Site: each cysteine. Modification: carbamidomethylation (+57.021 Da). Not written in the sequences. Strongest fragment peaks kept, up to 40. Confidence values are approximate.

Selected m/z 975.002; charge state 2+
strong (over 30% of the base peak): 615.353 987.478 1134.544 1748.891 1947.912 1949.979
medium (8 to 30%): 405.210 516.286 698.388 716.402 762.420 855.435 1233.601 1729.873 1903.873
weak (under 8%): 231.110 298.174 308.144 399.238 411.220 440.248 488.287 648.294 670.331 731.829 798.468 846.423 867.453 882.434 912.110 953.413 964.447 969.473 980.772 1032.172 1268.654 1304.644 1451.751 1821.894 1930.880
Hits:
* TVPISFAVFPNEDGSLQK	0.90
Formula: C89H137N21O28 | Backbone bonds with an ion: 6 of 17 | Cleavage: one end was not made by the enzyme
Assignments: b3+ (298.174); int. PISFA (516.286); int. PISFAV (615.353); b7-H2O+ (698.388); b7+ (716.402); y9-H2O+ (969.473); y9+ (987.478); y10+ (1134.544); y11+ (1233.601); y12+ (1304.644); y16+ (1748.891)

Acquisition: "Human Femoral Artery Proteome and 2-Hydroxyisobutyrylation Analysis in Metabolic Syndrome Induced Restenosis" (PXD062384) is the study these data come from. The sample comes from Homo sapiens. Digestion enzyme: trypsin. Analysis was carried out on timsTOF Pro. Fragment peaks have been charge-reduced to 1+ wherever their charge could be determined.